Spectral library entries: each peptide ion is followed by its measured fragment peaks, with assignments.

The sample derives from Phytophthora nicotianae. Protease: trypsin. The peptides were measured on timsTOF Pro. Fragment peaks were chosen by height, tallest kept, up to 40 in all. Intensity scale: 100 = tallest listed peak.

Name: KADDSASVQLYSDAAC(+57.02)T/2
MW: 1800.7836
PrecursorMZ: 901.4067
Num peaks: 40
280.0990 3 y2
588.2660 3 b6
590.2900 1
624.2320 10 y6
668.2400 1
675.3140 4
682.3100 1 b13-NH3++
727.3420 1
733.3510 2
755.3110 2
770.3660 3
774.3660 12 b8
787.2910 9 y7
841.8760 4 b16++
877.3670 3
893.8780 2
903.3780 7
903.7130 4
904.0300 2
1015.5100 13 b10
1028.4390 4 y9
1030.4540 2
1178.5790 10 b11
1345.5870 5
1380.6260 6 b13
1405.6200 1
1451.6740 11 b14
1470.6700 2
1504.6820 4 b15-H2O
1522.7150 17 b15
1558.6639 2
1665.7240 4 b16-NH3
1692.7850 6
1741.7290 2
1757.7200 9
1771.7230 4
1783.7360 27
1799.8160 19
1801.7540 100
1804.7450 7
Conf.: 99%

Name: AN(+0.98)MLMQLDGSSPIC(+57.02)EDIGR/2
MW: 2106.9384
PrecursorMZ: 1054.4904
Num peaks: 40
431.2020 3 b4
460.2600 2 y4
562.2400 3 b5
690.2960 4 b6
733.4310 3
749.3290 6 y6
773.8630 1 y14++
786.3630 2 b7-NH3
803.3910 8 b7
804.4900 3
805.3980 3
835.9050 2
846.4010 3
871.8750 2
889.4140 2
918.4080 5 b8
956.3630 1
957.4170 2 b9-H2O
959.4670 11 y8
967.5350 1
1044.4730 2 b10-H2O
1047.5000 2
1062.4740 3 b10
1132.5129 4
1149.5000 3 b11
1167.6250 1
1189.5500 2
1305.5950 5 y12
1546.7061 3 y14
1678.7550 2
1688.7920 14
1712.7540 3
1725.7250 3
1743.7450 3
1790.8521 2 y16
1922.8440 2
2048.8911 1
2090.9709 18
2107.9580 100 prec
2109.9661 5
Conf.: 95%

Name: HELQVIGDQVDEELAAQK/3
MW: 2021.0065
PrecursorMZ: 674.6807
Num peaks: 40
258.1600 4
301.1180 4 internal GDQ
343.1600 4 internal DQV
380.1910 4 b3
417.2520 11 y4
508.2540 20 b4
513.2600 4
560.2990 6 b10++
579.3260 4 a5
591.2770 5
607.3210 86 b5
628.3090 5
648.3010 5
653.7230 4
654.3200 4
659.3750 18 y6
668.6780 6 prec-H2O+++
691.4140 13
708.3530 6 y13++
720.4060 64 b6
754.3810 5
769.4470 4
777.4270 15 b7
788.4160 28 y7
885.4120 10
892.4570 25 b8
893.4250 4
903.4480 100 y8
1002.5140 31 y9
1020.5170 40 b9
1075.3810 5
1112.5640 13 y10-H2O
1113.5470 5 y10-NH3
1119.5861 8 b10
1130.5690 9 y10
1221.5360 7
1302.6281 14 y12
1539.7841 4
1633.6050 5
2265.7419 5
Conf.: 99%

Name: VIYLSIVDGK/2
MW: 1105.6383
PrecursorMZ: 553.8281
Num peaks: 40
249.1600 1
319.1600 5 y3
346.1730 3
376.2340 1
418.2320 3 y4
424.7420 2
441.1820 1
451.2390 2
463.2610 1
487.2610 1
489.3050 1 b4
501.3020 2
531.3170 7 y5
558.3270 2 b5-H2O
576.3480 2 b5
602.3720 2
605.3470 2
617.3670 2
618.3570 42 y6
635.3230 3
645.3740 1
683.4220 2
691.3710 2
731.4310 32 y7
736.3950 6
758.4150 1
792.4430 2
807.4050 3
846.4780 4
849.4800 11
874.5070 2
876.4920 2 y8-H2O
894.4960 100 y8
905.5110 4
917.5140 3
962.5540 2
1007.5830 11 y9
1105.6270 3
1107.6040 5
1579.8630 1
Conf.: 99%